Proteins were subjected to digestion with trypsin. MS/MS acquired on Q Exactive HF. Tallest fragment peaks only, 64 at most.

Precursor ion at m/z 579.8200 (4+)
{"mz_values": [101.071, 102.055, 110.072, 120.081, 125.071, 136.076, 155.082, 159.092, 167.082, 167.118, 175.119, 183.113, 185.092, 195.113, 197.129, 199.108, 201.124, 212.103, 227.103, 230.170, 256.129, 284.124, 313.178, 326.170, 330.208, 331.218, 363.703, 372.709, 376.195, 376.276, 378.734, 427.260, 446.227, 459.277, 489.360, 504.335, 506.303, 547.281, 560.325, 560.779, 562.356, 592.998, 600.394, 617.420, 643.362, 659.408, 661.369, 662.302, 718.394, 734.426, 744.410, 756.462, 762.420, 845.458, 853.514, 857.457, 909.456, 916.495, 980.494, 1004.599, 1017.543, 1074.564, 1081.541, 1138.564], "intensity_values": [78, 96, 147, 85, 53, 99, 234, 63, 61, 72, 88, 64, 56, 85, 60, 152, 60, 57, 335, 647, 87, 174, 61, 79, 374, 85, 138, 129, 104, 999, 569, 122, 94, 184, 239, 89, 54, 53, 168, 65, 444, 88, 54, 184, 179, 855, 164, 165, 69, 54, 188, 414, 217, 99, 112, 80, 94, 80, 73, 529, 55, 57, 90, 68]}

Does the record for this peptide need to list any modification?
Yes. On the peptide: a TMT 6/10/11-plex tag on the N-terminus, oxidation on M6 and a TMT 6/10/11-plex tag on K17.

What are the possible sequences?
(+229.16)-TQTTTM(+15.99)ATGPEVPPPWK(+229.16) (0.90)

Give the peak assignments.
y1 376.276; y3 659.408; tag ion 230.170; y4 2+ 378.734; y2 562.356; y4 756.462; y3 2+ 330.208; internal-PE 227.103; internal-GP 155.082; b5 762.420; b5-H2O 744.410; b2 459.277; b4-H2O 643.362; internal-GPE 284.124; b3 560.325; b4 661.369; internal-PE-CO 199.108; y5 2+ 427.260; y5 853.514; b6-CH4SO 845.458; immonium E 102.055; b6 909.456; b8 1081.541; internal-TGP 256.129; internal-PP 195.113; b1 331.218; b7-CH4SO 916.495; internal-PEV 326.170; immonium Q 101.071; b7 980.494; internal-PP-CO 167.118; b9 1138.564; immonium W 159.092; internal-VP 197.129; b9-CH4SO 1074.564; b8-CH4SO 1017.543; a5 734.426

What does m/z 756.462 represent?
The peak at m/z 756.462 is y4: the last 4 residues (PPWK), charge 1+.